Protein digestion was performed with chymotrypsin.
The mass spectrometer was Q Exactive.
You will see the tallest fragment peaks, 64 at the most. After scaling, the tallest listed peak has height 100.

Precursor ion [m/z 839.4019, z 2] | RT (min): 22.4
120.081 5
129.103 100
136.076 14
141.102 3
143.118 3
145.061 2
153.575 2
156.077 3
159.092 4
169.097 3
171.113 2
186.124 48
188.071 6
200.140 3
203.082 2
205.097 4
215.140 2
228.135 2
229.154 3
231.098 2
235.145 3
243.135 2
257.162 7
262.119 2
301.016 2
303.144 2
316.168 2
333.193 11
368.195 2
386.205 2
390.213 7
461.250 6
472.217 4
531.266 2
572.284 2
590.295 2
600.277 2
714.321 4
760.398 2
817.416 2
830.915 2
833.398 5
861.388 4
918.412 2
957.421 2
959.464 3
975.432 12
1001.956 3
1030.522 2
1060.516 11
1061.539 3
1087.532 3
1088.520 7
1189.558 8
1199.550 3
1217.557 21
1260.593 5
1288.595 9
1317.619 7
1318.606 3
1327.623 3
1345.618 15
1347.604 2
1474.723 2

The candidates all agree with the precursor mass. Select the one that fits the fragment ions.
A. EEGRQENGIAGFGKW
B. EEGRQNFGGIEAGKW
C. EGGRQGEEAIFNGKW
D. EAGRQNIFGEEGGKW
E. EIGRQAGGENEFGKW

Candidate B. Counting the matched b and y ions gives 7 for A, 17 for B, 6 for C, 5 for D and 6 for E.

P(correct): 99%
Fragment matches: 205.097: y1; 333.193: y2; 390.213: y3; 461.250: y4; 590.295: y5; 760.398: y7; 817.416: y8; 472.217: b4; 600.277: b5; 714.321: b6; 861.388: b7; 918.412: b8; 975.432: b9; 1088.520: b10; 1217.557: b11; 1288.595: b12; 1345.618: b13; 316.168: y2-NH3; 572.284: y5-H2O; 1060.516: y10-H2O; 531.266: y10-NH3++; 1189.558: y11-NH3; 957.421: b9-H2O; 1199.550: b11-H2O; 1327.623: b13-H2O; 231.098: a2; 833.398: a7; 1260.593: a12; 1317.619: a13; 228.135: int GGI; 257.162: int AGK; 262.119: int FGG; 386.205: int EAGK; 120.081: immonium F; 159.092: immonium W